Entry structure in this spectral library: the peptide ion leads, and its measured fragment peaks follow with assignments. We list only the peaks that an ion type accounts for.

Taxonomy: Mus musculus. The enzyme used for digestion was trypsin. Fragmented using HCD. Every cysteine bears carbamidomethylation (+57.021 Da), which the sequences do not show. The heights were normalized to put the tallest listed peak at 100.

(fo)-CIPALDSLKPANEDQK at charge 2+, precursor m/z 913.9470
[1525.787,47] [y14]
[1357.688,12] [y12]
[1244.612,25] [y11]
[1129.582,22] [y10]
[929.469,29] [y8]
[904.937,12] [prec-H2O++]
[801.371,100] [y7]
[784.351,10] [y7-NH3]
[783.360,10] [y7-H2O]
[763.394,83] [y14++]
[754.878,9] [y14-NH3++]
[754.386,7] [y14-H2O++]
[597.321,8] [int(PALDSL)]
[583.290,11] [b5]
[527.207,7] [int(PANED)]
[484.239,15] [int(PALDS)]
[470.205,28] [b4]
[399.166,18] [b3]
[397.207,52] [int(PALD)]
[390.197,10] [y3]
[302.115,27] [b2]
[282.180,23] [int(IPA)]
[275.171,31] [y2]
[274.118,17] [a2]
[258.143,22] [y2-NH3]
[257.160,16] [y2-H2O]
[189.032,8] [b1]
[169.097,26] [int(PA)]
[147.112,14] [y1]
[141.102,8] [int(PA-CO)]
[130.086,11] [y1-NH3]
[129.102,25] [y1-H2O]
Confidence: 0.90